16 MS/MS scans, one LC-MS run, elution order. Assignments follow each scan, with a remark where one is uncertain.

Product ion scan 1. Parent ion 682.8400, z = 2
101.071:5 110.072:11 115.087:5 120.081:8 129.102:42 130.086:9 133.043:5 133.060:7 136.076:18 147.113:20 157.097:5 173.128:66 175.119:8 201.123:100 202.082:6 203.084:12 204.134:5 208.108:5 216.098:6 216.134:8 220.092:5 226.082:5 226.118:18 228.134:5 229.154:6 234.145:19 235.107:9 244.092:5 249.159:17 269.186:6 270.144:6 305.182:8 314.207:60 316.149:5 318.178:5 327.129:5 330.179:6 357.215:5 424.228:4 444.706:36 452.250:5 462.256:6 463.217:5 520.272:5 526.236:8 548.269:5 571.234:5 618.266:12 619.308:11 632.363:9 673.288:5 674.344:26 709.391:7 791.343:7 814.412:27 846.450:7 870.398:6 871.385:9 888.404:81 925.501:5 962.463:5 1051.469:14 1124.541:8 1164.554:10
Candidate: TVLYPGDATENGK 0.99
Elemental formula: C59H93N15O22 | Bond coverage: 9 of 12
Assignments: b2 201.123 | y9 888.404 | a2 173.128 | b3 314.207 | y1-H2O 129.102 | y9++ 444.706 | y1 147.113 | imm. Y 136.076 | y10 1051.469 | y6 619.308 | y11 1164.554 | y9-NH3 871.385 | y1-NH3 130.086 | y10++ 526.236 | y8 791.343 | y9-H2O 870.398 | internal EN-CO 216.098 | internal EN-H2O 226.082 | internal EN 244.092 | internal PGDATE 571.234 | y3 318.178 | y2 204.134 | y5 548.269

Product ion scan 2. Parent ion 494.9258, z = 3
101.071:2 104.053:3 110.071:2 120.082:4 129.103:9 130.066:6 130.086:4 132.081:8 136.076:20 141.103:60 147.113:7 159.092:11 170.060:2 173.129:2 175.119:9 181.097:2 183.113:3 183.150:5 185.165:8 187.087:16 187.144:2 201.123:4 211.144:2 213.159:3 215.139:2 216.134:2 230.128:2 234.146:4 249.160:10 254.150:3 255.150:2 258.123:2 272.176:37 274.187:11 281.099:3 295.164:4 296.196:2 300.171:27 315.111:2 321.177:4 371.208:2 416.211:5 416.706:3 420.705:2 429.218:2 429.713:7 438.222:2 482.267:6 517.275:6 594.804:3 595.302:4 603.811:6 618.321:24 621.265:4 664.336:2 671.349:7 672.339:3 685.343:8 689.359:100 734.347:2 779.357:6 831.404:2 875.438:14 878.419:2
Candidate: IYQDERPFISSK 0.90
Elemental formula: C67H103N17O21 | Bond coverage: 6 of 11
Assignments: imm. Y 136.076 | a2 249.160 | y1-H2O 129.103 | y11++ 685.343 | y1 147.113 | y10++ 603.811 | y8++ 482.267 | y2 234.146 | imm. F 120.082 | y3 321.177 | y1-NH3 130.086 | y10-NH3++ 595.302 | y10-H2O++ 594.804 | imm. Q 101.071 | y2-H2O 216.134

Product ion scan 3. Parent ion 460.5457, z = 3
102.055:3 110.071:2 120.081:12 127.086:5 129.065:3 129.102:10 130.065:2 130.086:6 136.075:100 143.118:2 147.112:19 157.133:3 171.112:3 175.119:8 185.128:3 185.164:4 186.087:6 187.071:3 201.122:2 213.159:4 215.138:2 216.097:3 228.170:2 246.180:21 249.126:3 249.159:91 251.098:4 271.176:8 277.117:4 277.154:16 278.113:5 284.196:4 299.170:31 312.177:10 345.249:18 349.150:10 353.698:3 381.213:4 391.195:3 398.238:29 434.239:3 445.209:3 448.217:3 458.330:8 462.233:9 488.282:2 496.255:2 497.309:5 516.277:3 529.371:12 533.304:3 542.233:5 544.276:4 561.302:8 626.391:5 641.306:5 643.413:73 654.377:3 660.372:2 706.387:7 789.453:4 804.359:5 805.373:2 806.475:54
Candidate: IGEFEYVDDHR 0.65
Assignments: imm. Y 136.075 | imm. F 120.081 | y2 312.177 | y1 175.119 | y6 804.359 | y5 641.306 | y4 542.233 | b2 171.112 | imm. E 102.055 | imm. H 110.071 | a2 143.118

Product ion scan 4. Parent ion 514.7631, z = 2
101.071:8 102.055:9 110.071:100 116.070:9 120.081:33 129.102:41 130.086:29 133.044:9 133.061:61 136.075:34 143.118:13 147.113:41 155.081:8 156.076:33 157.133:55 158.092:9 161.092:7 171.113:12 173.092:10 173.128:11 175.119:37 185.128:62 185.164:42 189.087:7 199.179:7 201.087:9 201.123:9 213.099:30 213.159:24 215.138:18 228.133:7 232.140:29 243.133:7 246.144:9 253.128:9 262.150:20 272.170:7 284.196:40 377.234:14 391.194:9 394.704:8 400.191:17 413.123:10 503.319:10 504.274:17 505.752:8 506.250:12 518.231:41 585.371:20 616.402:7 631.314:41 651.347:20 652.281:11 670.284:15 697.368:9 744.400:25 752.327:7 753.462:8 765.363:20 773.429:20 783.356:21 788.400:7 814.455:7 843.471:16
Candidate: C(cam)DHLSLGVK 0.85
Elemental formula: C43H73N13O14S | Bond coverage: 4 of 8
Assignments: imm. H 110.071 | y1 147.113 | y1-H2O 129.102 | y1-NH3 130.086 | y7++ 377.234 | p-NH3++ 506.250 | b3 413.123 | y5 503.319 | a1 133.044 | p-H2O++ 505.752 | y7 753.462 | y6 616.402

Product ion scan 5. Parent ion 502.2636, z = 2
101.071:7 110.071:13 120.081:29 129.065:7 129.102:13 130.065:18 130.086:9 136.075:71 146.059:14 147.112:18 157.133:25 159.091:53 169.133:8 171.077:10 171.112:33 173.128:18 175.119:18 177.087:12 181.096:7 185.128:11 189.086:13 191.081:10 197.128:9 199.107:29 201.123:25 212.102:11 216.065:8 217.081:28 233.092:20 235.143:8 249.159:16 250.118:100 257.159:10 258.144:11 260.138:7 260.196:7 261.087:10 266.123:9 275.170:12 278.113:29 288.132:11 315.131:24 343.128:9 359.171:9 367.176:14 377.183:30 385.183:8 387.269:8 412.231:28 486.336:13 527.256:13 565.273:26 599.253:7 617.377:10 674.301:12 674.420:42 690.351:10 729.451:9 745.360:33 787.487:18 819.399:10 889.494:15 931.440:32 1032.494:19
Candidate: ALEWTLDR 0.40
Assignments: imm. W 159.091 | a2 157.133 | y1 175.119 | b2 185.128 | y5 690.351 | y6 819.399

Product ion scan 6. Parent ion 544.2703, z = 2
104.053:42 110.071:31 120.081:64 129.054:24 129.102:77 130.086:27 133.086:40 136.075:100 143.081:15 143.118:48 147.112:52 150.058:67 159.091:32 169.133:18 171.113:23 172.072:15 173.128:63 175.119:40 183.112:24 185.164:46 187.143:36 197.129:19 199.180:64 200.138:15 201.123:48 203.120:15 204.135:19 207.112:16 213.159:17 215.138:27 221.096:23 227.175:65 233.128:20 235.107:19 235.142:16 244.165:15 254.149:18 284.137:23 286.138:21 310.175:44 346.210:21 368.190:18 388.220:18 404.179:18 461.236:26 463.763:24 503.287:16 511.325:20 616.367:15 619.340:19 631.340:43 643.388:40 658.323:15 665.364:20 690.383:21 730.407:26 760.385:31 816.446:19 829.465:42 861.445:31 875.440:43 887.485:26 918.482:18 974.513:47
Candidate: TIHEALMAAM 0.50
Assignments: y1 150.058 | imm. M 104.053 | a2 187.143 | imm. H 110.071 | b2 215.138 | y2 221.096 | b6 665.364 | b2-H2O 197.129

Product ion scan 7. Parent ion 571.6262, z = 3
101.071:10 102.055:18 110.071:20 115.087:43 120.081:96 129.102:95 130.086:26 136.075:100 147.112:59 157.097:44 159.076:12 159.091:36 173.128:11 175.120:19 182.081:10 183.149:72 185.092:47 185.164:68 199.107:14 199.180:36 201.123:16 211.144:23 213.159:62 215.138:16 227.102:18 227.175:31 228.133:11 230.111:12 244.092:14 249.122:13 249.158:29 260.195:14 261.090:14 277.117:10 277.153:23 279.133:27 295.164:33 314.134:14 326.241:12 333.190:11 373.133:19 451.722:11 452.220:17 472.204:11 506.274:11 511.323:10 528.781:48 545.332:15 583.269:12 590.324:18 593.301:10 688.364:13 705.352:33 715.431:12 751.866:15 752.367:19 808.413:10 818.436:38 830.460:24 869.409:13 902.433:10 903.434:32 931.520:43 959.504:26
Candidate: PINEEVKPESWAWK 0.85
Elemental formula: C80H117N19O23 | Bond coverage: 6 of 13
Assignments: y1-H2O 129.102 | a2 183.149 | y1 147.112 | imm. W 159.091 | y7 903.434 | y1-NH3 130.086 | b2 211.144 | y12++ 13C 752.367 | imm. E 102.055 | y7++ 452.220 | y12++ 751.866 | b5 583.269 | y2 333.190 | y13++ 808.413

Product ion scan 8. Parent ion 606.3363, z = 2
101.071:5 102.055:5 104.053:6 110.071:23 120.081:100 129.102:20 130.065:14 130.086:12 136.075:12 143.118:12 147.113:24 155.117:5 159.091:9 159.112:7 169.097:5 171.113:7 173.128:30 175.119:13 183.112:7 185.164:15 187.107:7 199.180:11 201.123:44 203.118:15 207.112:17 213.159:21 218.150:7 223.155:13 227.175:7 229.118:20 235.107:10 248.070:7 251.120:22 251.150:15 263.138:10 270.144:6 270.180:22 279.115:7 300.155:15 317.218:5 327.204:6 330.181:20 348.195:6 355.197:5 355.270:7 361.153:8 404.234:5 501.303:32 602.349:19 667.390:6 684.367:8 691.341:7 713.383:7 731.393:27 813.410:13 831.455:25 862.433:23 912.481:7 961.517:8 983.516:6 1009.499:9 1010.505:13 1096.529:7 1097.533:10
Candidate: HLDLASLESVK 0.45
Assignments: y1 147.113 | imm. H 110.071 | y1-H2O 129.102 | b2 251.150 | a2 223.155 | y1-NH3 130.086 | y9 961.517 | imm. E 102.055

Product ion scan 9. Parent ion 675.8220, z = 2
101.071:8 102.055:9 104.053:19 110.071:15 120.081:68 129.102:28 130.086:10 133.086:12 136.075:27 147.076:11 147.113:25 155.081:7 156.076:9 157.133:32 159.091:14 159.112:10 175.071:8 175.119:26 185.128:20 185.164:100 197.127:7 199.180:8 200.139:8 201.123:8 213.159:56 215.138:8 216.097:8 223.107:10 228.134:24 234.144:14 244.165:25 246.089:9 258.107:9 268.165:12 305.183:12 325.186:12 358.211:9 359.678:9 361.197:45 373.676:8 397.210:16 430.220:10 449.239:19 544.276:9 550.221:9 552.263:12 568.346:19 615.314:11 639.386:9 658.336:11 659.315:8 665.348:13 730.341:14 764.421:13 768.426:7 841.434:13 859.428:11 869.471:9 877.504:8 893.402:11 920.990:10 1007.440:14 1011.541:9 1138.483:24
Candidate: IVMNYDAFYSK 0.99
Elemental formula: C63H91N13O18S | Bond coverage: 9 of 10
Assignments: a2 185.164 | imm. F 120.081 | b2 213.159 | y1-H2O 129.102 | imm. Y 136.075 | y1 147.113 | y9 1138.483 | imm. M 104.053 | y3 397.210 | y2 234.144 | y8 1007.440 | y6 730.341 | y5 615.314 | y7 893.402 | y1-NH3 130.086 | y4 544.276

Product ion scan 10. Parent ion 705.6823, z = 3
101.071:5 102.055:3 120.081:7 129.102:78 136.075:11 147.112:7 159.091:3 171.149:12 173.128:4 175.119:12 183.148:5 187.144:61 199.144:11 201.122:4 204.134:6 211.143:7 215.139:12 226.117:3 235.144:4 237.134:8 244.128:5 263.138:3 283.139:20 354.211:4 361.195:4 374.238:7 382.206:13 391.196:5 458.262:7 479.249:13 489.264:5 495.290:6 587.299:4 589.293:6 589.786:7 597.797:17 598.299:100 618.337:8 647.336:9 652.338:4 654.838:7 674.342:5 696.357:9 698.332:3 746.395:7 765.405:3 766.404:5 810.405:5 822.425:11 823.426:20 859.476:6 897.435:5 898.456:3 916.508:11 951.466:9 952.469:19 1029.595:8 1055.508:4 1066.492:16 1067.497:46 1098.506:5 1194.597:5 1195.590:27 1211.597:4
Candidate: YVQLGQEEISASGTSYLNR 0.80
Assignments: y1 175.119 | imm. Y 136.075 | imm. Q 101.071 | y8 897.435 | y7 810.405 | b3 391.196 | a2 235.144 | y5 652.338 | y10 1055.508 | imm. E 102.055 | b2 263.138

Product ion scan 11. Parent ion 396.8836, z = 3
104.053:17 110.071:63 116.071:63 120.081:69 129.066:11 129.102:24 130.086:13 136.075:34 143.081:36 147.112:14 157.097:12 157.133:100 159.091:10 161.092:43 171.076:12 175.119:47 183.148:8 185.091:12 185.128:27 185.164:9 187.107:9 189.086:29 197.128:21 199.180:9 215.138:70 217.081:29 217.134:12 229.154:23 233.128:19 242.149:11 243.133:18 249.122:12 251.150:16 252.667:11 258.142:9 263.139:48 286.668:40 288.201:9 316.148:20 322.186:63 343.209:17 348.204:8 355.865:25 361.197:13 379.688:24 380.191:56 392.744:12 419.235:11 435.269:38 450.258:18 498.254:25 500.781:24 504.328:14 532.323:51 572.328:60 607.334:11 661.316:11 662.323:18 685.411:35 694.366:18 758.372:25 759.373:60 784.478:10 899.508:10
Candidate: STTDVLHIFR 0.99
Elemental formula: C53H85N15O16 | Bond coverage: 8 of 9
Assignments: imm. F 120.081 | imm. H 110.071 | y2 322.186 | y4 572.328 | y1 175.119 | a2 161.092 | y4++ 286.668 | y3 435.269 | y5 685.411 | b2 189.086 | y8++ 500.781 | internal TDV 316.148 | y7++ 450.258 | y5++ 343.209 | y6++ 392.744 | b2-H2O 171.076 | y6 784.478 | y7 899.508

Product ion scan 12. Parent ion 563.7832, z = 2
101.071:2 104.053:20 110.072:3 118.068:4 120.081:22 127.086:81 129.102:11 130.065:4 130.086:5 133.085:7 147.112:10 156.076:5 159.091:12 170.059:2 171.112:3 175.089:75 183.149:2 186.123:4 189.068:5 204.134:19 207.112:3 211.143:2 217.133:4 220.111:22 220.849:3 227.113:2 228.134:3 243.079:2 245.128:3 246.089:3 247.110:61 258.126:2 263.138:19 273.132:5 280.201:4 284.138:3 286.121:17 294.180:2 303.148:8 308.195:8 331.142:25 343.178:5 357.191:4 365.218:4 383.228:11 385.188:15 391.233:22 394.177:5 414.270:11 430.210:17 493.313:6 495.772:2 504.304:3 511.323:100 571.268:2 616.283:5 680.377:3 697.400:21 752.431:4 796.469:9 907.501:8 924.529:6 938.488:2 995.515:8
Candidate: MGGETFLPFK 0.90
Elemental formula: C53H79N11O14S | Bond coverage: 7 of 9
Assignments: imm. F 120.081 | y3 391.233 | imm. M 104.053 | y1-H2O 129.102 | y1 147.112 | y9 995.515 | b2 189.068 | y1-NH3 130.086 | y6 752.431 | b3 246.089 | y2 294.180 | y8 938.488

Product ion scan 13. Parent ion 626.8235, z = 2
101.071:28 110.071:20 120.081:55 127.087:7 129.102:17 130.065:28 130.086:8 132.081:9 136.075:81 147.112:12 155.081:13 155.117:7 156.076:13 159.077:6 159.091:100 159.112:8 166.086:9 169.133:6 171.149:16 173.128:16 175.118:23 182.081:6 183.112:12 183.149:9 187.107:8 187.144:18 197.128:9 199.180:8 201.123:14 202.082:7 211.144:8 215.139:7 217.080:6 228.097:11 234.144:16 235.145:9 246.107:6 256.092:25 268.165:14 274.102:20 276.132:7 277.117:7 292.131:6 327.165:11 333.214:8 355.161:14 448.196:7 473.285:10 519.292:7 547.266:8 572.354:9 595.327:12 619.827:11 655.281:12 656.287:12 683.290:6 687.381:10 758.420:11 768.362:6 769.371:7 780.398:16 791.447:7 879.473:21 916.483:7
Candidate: DGTVVNFWVSK with an M+1 precursor 0.99
Elemental formula: C58H86N14O17 | Bond coverage: 7 of 10
Assignments: imm. W 159.091 | imm. F 120.081 | b3-H2O 256.092 | y7 879.473 | b3 274.102 | y1-H2O 129.102 | y2 234.144 | y6 780.398 | b4-H2O 355.161 | y1 147.112 | y1-NH3 130.086 | y3 333.214 | internal VNFW 547.266 | y4 519.292 | internal NFW 448.196 | a3 246.107

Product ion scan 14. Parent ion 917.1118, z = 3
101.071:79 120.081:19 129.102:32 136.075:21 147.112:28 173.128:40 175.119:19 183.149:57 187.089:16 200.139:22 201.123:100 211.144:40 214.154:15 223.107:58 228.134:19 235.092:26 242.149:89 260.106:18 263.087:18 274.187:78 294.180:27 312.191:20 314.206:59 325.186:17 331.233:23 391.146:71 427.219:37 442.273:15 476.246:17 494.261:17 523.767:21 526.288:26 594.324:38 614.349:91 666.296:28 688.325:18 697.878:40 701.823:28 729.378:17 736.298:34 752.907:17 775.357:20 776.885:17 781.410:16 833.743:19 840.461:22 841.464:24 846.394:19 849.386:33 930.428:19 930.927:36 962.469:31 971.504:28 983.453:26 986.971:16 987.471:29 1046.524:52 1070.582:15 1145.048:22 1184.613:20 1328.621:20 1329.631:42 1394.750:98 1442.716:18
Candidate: SYPLTDVISFESNNVVHASPDSDVR with an M+1 precursor 0.85
Elemental formula: C119H182N32O43 | Bond coverage: 9 of 24
Assignments: y2 274.187 | a2 223.107 | y17++ 13C 930.927 | y18++ 13C 987.471 | y9 983.453 | imm. Y 136.075 | y7 775.357 | y1 175.119 | imm. F 120.081 | y17++ 930.428 | y8 846.394 | y6 688.325 | y4 476.246 | y18++ 986.971

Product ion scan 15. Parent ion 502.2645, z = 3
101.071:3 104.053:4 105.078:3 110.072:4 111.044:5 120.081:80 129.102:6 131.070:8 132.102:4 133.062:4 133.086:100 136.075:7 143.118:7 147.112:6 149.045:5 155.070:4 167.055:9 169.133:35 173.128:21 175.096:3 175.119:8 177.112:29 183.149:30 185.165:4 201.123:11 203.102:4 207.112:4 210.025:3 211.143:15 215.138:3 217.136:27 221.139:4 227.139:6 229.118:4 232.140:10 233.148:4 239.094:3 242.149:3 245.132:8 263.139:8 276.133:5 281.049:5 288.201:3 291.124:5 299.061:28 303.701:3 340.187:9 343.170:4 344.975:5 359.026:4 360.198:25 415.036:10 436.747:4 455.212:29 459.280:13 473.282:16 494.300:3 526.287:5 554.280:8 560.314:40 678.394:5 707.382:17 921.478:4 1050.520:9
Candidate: LMPIEDVFSIQGR 0.99
Elemental formula: C67H109N17O20S | Bond coverage: 9 of 12
Assignments: imm. F 120.081 | y5 560.314 | internal PIED 455.212 | a2 217.136 | y3 360.198 | y6 707.382 | y4 473.282 | y2 232.140 | internal PIE 340.187 | y9 1050.520 | y1 175.119 | internal PIEDV 554.280 | b2 245.132 | y3-NH3 343.170 | imm. M 104.053 | y8 921.478 | imm. Q 101.071

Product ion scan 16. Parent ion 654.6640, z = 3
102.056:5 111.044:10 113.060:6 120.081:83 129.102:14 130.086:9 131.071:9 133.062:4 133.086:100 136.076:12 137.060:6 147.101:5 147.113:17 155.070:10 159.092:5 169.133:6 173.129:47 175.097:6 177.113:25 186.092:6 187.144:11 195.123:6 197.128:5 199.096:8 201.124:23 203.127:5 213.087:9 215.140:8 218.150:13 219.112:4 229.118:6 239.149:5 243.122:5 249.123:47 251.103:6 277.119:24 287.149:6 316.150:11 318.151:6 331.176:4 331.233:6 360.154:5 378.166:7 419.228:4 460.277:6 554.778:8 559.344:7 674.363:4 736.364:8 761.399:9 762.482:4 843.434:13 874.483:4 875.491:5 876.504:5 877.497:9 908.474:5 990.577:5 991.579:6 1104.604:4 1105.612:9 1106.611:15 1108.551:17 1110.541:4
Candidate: FETLSYLPDLSDVELAK + a sodium ion in place of a proton (+21.982 Da) (site open) 0.90
Assignments: imm. F 120.081 | a2 249.123 | b2 277.119 | y2-NH3 201.124 | y1 147.113 | y10 1108.551 | y1-H2O 129.102 | y15++ 843.434 | y2 218.150 | imm. Y 136.076 | internal TL-CO 187.144 | internal LSD 316.150 | y1-NH3 130.086 | y7 761.399 | internal TL 215.140 | y13++ 736.364 | y10++ 554.778 | y5 559.344 | b3 378.166 | y3 331.233 | internal SY 251.103 | y4 460.277 | internal VE 229.118 | b3-H2O 360.154 | imm. E 102.056 | internal TL-H2O 197.128 | y6 674.363 | y8 874.483

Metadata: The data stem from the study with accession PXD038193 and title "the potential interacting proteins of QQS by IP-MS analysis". Sample: Arabidopsis thaliana. Recorded for this sample: material: anthers; time: flower stage 12-15; genotype: wild type; extract: anti-FLAG immunoprecipitation. Peptides were produced with trypsin as the protease. How were the spectra acquired? On LTQ, using HCD.